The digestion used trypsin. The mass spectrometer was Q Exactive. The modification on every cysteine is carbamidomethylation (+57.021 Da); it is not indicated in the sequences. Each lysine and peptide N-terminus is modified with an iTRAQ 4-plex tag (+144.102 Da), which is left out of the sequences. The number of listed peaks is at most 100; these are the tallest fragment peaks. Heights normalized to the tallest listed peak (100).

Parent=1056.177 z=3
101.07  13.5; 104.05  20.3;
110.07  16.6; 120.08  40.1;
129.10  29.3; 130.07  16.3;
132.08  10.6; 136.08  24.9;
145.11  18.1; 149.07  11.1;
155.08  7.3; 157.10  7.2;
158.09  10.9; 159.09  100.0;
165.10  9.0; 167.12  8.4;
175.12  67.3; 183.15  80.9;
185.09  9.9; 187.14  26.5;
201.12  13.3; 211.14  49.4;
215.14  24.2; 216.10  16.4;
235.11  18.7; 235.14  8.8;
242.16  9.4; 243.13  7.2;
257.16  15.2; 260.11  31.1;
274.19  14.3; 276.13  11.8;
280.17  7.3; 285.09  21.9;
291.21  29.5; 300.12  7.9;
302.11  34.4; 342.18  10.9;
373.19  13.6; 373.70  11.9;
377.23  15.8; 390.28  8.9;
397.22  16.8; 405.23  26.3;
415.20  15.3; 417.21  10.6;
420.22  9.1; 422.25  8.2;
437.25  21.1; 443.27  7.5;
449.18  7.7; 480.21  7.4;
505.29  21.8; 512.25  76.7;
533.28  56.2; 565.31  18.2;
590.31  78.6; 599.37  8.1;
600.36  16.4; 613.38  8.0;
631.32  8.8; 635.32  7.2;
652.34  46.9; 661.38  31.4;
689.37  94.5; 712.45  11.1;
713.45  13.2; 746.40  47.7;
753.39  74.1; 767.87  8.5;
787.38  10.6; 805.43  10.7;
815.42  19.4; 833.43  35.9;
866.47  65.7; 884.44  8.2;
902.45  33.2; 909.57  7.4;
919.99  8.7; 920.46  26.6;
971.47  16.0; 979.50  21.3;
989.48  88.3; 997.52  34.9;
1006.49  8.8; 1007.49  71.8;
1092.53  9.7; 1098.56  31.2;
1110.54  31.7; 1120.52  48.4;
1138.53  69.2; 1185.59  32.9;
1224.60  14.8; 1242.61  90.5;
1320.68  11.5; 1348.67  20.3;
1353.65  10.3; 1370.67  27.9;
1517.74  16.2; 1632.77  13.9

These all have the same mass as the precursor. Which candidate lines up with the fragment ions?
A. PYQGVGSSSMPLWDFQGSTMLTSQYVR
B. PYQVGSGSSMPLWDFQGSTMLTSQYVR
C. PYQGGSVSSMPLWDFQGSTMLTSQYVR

Option A. Matching the b and y ions to the spectrum gives 25 for A, 23 for B and 23 for C.

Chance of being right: 0.99
Peaks accounted for: Imm-Q 101.07; Imm-M 104.05; Imm-F 120.08; internal-GV-CO 129.10; Imm-Y 136.08; tag ion 145.11; internal-GV 157.10; y(1)-NH3+ 158.09; Imm-W 159.09; y(1)+ 175.12; internal-PL-CO 183.15; internal-LT-CO 187.14; internal-PL 211.14; internal-LT 215.14; internal-SQ 216.10; b(1)+ 242.16; y(2)-NH3+ 257.16; y(2)+ 274.19; internal-FQ 276.13; internal-WD 302.11; internal-MPL 342.18; a(2)+ 377.23; internal-PLW 397.22; b(2)+ 405.23; internal-LWD 415.20; y(3)-NH3+ 420.22; y(3)+ 437.25; internal-WDF 449.18; internal-TSQY 480.21; a(3)+ 505.29; internal-PLWD 512.25; b(3)+ 533.28; y(4)+ 565.31; b(4)+ 590.31; y(5)-NH3+ 635.32; y(5)+ 652.34; a(5)+ 661.38; b(5)+ 689.37; b(6)+ 746.40; y(6)+ 753.39; internal-PLWDFQ 787.38; a(7)+ 805.43; b(7)-H2O+ 815.42; b(7)+ 833.43; y(7)+ 866.47; b(8)-H2O+ 902.45; b(8)+ 920.46; y(8)-H2O+ 979.50; b(9)-H2O+ 989.48; y(8)+ 997.52; b(9)+ 1007.49; y(9)+ 1098.56; a(10)+ 1110.54; b(10)-H2O+ 1120.52; b(10)+ 1138.53; y(10)+ 1185.59; y(11)-H2O+ 1224.60; y(11)+ 1242.61; a(12)+ 1320.68; b(12)+ 1348.67; y(12)-NH3+ 1353.65; y(12)+ 1370.67; y(13)+ 1517.74; y(14)+ 1632.77